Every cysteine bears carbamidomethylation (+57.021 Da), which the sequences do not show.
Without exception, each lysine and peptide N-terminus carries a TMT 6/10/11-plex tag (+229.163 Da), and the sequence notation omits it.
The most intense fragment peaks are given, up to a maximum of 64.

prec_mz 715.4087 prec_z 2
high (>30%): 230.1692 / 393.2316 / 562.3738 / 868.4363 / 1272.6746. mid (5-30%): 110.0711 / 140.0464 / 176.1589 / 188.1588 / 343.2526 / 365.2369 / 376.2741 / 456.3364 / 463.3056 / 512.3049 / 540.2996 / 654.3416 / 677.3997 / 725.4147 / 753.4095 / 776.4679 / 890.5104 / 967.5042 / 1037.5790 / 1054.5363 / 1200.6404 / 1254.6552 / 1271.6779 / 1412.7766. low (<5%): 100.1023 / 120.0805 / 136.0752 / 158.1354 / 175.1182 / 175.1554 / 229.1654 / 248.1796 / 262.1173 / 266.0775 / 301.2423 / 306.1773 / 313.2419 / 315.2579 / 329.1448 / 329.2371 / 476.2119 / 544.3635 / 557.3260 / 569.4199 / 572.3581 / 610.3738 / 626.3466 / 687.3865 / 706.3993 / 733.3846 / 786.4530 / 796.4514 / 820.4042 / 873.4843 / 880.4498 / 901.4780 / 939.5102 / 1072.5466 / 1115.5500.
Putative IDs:
1. YFNVDVSK	secure, 99%
Mods: only the fixed ones; Bonds covered: 7 of 7; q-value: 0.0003; Protein: Dystroglycan 1 (NEMVEDRAFT_v1g244701, A7SEJ5)
Marked peaks:
y1+ +K	376.2741
y2+ +S	463.3056
y3+ +V	562.3738
y4+ +D	677.3997
y5+ +V	776.4679
y6+ +N	890.5104
y7+ +F	1037.5790
b1+ +Y	393.2316
b2+ +F	540.2996
b3+ +N	654.3416
b4+ +V	753.4095
b5+ +D	868.4363
b6+ +V	967.5042
b7+ +S	1054.5363
y3-H2O+	544.3635
y6-NH3+	873.4843
a1+	365.2369
a2+	512.3049
a3+	626.3466
a4+	725.4147
a6+	939.5102
p-H2O++	706.3993
FN internal	262.1173
NVD internal	329.1448
FNVD internal	476.2119
imm. F	120.0805
imm. Y	136.0752
cleaved tag	230.1692

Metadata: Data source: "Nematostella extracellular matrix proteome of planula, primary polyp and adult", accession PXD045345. Source species: Nematostella vectensis. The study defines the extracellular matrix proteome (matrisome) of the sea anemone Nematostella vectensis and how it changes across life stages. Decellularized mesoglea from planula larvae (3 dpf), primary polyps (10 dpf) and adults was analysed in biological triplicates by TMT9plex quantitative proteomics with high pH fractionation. Sample conditions: material: decellularized mesoglea (extracellular matrix). Digestion: trypsin. The instrument in this experiment was Q Exactive.